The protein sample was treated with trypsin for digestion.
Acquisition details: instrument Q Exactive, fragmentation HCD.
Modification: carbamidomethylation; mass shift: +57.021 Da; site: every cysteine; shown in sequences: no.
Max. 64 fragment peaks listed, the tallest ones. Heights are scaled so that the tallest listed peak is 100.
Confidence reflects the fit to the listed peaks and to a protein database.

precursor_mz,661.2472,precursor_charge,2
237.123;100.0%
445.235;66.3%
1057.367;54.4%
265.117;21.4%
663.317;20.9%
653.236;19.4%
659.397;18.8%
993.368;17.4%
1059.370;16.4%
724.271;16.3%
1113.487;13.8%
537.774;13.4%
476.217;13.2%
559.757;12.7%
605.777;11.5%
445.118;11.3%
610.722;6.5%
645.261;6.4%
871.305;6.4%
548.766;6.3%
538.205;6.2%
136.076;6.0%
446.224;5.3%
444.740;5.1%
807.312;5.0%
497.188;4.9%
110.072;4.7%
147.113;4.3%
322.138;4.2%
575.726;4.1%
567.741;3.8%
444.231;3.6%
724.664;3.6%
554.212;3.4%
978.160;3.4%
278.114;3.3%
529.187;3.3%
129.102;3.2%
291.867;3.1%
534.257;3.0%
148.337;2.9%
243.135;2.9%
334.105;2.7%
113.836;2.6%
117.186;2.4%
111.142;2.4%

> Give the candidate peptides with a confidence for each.
  TYGEM(ox)ADCCAK [almost certain]

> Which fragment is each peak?
129.102 (y1-H2O), 136.076 (imm Y), 147.113 (y1), 237.123 (a2), 265.117 (b2), 322.138 (b3), 334.105 (int(GEM(ox))), 497.188 (y9-CH4SO++), 529.187 (y9++), 538.205 (y4), 610.722 (y10++), 653.236 (y5), 724.271 (y6), 807.312 (y7-CH4SO), 871.305 (y7), 993.368 (y9-CH4SO), 1057.367 (y9)

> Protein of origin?
Albumin (ALB, P02768), residues 107 to 117.